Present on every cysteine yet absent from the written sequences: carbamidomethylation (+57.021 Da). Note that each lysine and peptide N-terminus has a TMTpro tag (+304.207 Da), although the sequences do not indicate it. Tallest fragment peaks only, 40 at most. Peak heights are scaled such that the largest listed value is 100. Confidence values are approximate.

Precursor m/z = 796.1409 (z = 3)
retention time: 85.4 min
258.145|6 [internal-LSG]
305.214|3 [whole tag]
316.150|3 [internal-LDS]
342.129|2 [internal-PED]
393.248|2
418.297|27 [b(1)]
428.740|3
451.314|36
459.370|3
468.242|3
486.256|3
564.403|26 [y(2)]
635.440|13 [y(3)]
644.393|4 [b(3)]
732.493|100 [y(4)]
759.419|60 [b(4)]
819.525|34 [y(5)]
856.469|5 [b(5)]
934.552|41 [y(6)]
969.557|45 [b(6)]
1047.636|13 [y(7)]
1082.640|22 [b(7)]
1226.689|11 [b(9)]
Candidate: LPEDPLLSGLLDSPALK
Match confidence: firm, 99%
Error: -0.3 ppm; Share of listed intensity explained: 89%; Backbone bonds with an ion: 13 of 16; Protein match: Fatty acid synthase (FASN, P49327); Taxon: Homo sapiens

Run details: Material from Homo sapiens was analysed. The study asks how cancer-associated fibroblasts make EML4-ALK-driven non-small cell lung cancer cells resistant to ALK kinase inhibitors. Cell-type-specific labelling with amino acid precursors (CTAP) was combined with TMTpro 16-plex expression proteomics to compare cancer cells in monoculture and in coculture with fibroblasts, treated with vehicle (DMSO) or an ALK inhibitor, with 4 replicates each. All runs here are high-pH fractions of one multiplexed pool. Sample conditions: run type: fraction series; extract: whole proteome (no phospho-enrichment); tmt channels: vehicle (DMSO) or ALK inhibitor (AL1), monoculture or coculture with fibroblasts, 4 replicates each; fraction: 18. Proteolysis: trypsin. Data acquired on Q Exactive.